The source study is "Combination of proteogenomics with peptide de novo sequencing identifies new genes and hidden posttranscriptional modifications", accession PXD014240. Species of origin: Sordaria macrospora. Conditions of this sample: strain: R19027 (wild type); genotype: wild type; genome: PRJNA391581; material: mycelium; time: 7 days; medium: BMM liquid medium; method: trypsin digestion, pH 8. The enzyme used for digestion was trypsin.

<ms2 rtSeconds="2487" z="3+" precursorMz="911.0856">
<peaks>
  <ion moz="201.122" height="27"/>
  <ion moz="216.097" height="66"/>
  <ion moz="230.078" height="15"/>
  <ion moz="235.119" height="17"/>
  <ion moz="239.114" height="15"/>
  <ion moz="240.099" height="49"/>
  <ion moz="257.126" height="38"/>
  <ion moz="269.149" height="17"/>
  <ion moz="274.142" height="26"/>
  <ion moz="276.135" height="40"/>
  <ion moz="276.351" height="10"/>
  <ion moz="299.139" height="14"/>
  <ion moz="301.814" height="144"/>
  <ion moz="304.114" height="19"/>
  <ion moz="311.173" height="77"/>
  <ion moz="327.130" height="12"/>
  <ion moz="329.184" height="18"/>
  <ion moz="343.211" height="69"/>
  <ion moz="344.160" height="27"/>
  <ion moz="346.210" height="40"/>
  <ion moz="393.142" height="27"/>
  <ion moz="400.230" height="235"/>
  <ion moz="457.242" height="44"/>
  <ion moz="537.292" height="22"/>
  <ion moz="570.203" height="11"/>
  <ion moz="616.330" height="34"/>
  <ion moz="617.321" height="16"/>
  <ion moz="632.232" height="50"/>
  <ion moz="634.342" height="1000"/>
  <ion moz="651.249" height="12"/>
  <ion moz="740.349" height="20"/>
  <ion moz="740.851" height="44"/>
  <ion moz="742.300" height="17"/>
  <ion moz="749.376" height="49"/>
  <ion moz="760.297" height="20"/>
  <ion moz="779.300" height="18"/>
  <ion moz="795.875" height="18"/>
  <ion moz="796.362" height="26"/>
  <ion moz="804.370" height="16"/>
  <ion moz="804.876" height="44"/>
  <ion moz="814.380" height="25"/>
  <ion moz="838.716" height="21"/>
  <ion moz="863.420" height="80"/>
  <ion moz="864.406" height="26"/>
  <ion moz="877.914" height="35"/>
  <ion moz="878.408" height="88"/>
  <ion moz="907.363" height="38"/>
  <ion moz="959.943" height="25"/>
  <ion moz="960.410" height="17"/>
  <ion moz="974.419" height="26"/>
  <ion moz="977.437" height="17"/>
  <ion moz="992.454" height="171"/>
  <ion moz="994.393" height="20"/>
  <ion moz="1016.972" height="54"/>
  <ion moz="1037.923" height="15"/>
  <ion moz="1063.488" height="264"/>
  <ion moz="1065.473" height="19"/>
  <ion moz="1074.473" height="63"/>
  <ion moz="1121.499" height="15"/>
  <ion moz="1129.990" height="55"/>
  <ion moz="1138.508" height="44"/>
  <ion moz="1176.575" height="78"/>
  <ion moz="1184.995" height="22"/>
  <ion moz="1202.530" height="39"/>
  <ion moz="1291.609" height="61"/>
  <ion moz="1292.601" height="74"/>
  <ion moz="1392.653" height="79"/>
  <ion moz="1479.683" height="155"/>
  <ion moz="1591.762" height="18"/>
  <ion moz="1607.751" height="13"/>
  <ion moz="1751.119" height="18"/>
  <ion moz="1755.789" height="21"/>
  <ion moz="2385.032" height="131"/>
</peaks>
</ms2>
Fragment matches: 343.21: y3, 400.23: y4, 537.29: y5, 269.15: y5++, 634.34: y6, 749.38: y7, 863.42: y8, 992.45: y9, 1063.49: y10, 1176.58: y11, 1291.61: y12, 1392.65: y13, 1479.68: y14, 740.35: y14++, 1607.75: y15, 804.37: y15++, 877.91: y16++, 201.12: b2, 329.18: b3, 457.24: b4, 814.38: b7, 977.44: b8, 617.32: y6-NH3, 795.88: y15-NH3++, 1065.47: y19-NH3++, 2385.03: y21-H2O, 311.17: b3-H2O, 796.36: b7-H2O, 960.41: b8-NH3, 216.10: internal SQ, 230.08: internal DN, 235.12: internal PH, 257.13: internal QQ, 276.14: internal FQ, 304.11: internal STD, 327.13: internal NDP, 344.16: internal SQQ, 393.14: internal DNY
Putative IDs:
#1 ISQQQDNYFQSTDLAENDPHGPAR	secure, 99%
Modifications: none
Calculated mass: 2730.2270 Da
Error: +2.9 ppm
Share of listed intensity explained: 71%
Bonds covered: 18 of 23
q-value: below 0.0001
Source protein: Mid2 domain-containing protein (SMACR_00653, A0A8S8ZZ72)
Residues: 282-305